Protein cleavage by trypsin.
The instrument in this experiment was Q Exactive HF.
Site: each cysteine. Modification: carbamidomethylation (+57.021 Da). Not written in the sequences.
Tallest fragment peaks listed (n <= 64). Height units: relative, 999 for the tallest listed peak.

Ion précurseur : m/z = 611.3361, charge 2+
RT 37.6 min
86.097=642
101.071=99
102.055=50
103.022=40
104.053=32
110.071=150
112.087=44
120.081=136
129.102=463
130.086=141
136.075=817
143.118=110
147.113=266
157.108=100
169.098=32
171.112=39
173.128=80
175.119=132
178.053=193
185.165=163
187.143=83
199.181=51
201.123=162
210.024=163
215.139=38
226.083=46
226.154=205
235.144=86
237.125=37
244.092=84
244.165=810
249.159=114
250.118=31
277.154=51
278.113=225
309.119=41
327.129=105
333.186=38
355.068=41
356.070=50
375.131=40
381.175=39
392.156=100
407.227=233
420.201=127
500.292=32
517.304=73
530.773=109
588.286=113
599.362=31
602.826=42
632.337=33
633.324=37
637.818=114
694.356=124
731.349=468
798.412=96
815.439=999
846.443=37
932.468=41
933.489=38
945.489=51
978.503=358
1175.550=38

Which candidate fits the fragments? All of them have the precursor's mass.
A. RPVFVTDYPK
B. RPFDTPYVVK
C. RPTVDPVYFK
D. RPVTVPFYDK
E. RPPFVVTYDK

Option: A; peptide: RPVFVTDYPK. Count the b and y ions that match: 7 for A, 1 for B, 1 for C, 1 for D and 1 for E.

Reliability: 0.99
Matched peaks:
  112.09 imm. R-NH3
  120.08 imm. F
  129.10 y1-H2O
  130.09 y1-NH3
  136.08 imm. Y
  147.11 y1
  173.13 internal-VT-CO
  201.12 internal-VT
  226.15 y2-H2O
  244.17 y2
  407.23 y3
  500.29 b4
  599.36 b5
  602.83 prec-NH3²⁺
  798.41 b7-NH3
  815.44 b7
  978.50 b8